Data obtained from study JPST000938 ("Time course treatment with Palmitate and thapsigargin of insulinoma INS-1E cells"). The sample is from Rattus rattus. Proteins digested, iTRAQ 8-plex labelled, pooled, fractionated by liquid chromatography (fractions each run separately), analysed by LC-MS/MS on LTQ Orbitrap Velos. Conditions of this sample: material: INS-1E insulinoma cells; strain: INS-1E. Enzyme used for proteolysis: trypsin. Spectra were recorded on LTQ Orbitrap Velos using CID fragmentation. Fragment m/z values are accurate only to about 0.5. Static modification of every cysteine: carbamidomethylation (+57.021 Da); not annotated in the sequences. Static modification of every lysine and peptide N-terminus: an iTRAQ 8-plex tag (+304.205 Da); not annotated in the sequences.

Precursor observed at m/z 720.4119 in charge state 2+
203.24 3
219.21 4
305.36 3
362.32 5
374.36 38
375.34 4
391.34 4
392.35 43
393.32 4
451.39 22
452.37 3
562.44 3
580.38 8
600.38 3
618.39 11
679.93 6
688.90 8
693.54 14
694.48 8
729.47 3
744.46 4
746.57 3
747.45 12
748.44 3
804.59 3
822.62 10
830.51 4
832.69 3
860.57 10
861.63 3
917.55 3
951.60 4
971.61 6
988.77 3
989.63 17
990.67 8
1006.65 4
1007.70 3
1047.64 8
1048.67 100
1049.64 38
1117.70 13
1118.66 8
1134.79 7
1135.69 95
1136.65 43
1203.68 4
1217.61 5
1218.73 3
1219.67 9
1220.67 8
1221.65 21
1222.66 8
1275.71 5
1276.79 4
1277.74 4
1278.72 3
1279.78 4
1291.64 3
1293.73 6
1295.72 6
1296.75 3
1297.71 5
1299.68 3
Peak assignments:
- 451.39: y1
- 580.38: y2
- 693.54: y3
- 822.62: y4
- 951.60: y5
- 1048.67: y6
- 392.35: b1
- 618.39: b3
- 747.45: b4
- 860.57: b5
- 989.63: b6
- 562.44: y2-H2O
- 804.59: y4-H2O
- 600.38: b3-H2O
- 729.47: b4-H2O
- 971.61: b6-H2O
- 393.32: b1 isotope
- 452.37: y1 isotope
- 694.48: y3 isotope
- 748.44: b4 isotope
- 861.63: b5 isotope
- 990.67: b6 isotope
- 1049.64: y6 isotope
Match: SPEELEK, 75% or SPEEIEK, 25%
Measured neutral mass: 1438.809 Da